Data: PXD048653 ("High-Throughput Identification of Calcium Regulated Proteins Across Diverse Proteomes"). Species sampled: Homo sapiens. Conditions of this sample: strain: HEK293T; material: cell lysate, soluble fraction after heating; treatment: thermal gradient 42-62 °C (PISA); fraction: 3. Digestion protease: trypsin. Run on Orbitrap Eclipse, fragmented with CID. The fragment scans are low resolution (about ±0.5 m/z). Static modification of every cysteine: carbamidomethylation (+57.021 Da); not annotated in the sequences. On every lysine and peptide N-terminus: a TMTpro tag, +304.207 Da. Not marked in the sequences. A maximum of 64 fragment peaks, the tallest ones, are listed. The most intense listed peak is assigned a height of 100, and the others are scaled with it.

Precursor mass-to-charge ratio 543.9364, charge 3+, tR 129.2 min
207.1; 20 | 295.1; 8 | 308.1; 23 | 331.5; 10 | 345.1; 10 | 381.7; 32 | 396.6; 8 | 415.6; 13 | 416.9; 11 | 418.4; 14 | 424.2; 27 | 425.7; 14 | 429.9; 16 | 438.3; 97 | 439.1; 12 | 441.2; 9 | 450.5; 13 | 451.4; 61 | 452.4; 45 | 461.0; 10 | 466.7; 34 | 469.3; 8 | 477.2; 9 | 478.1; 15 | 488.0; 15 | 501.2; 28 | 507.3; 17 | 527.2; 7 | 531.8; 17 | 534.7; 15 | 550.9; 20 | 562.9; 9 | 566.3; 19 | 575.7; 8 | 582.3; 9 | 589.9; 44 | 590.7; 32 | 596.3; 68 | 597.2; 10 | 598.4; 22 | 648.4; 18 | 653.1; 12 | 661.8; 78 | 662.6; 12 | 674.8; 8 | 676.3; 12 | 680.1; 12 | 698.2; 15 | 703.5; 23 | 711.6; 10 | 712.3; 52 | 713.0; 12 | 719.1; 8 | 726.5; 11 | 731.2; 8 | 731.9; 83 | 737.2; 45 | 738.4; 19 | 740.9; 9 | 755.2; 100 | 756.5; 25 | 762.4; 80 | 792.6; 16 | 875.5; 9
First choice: ITENIGCVMTGM (confidence 0.99)
Modifications: only the fixed ones | Elemental formula: C61[13C]7H117N15[15N]2O22S3 | Theoretical neutral mass: 1628.7897 Da | Error: -1.4 ppm | Share of listed intensity explained: 41% | Bonds covered: 9 of 11 | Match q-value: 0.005 | Source protein: Proteasome subunit alpha type-6 (PSMA6, P60900) | Protein positions: 72-83 | Organism: Homo sapiens | Precursor neutral mass: 1628.787 Da | Stretches of unproven order: T2-E3, C7-V8
Fragment matches:
| m/z | ion |
|---|---|
| 207.1 | y2 |
| 308.1 | y3 |
| 418.4 | b1 |
| 466.7 | b6 2+ |
| 596.3 | b8 2+ |
| 648.4 | b3 |
| 661.8 | b9 2+ |
| 698.2 | y6 |
| 703.5 | b10-H2O 2+ |
| 712.3 | b10 2+ |
| 731.9 | b11-H2O 2+ |
| 740.9 | b11 2+ |
| 755.2 | y7 |
| 762.4 | b4 |
| 875.5 | b5 |